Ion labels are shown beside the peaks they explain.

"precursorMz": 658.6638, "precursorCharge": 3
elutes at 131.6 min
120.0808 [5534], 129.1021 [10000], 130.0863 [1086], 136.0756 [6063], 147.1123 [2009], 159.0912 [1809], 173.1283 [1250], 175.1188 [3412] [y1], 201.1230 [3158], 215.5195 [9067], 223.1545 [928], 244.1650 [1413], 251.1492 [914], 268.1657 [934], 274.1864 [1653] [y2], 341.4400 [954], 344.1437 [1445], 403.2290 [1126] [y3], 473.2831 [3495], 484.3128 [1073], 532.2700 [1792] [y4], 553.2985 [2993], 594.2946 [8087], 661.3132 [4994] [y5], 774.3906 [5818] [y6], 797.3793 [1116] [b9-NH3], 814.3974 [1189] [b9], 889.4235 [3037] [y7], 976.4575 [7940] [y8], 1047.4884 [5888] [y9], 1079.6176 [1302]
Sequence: VNSNIGASALASDIEEEVR, very high
Elemental formula: C81H136N24O33
Calculated monoisotopic mass: 1972.9702 Da
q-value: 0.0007

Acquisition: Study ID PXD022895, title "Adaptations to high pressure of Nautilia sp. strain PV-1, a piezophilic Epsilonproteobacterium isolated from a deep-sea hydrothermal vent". Organism: Nautilia sp. PV-1. Experimental condition: strain: PV-1; material: cells; genome: NZ_CP026530. Proteins were proteolysed with trypsin. The data come from Q Exactive HF.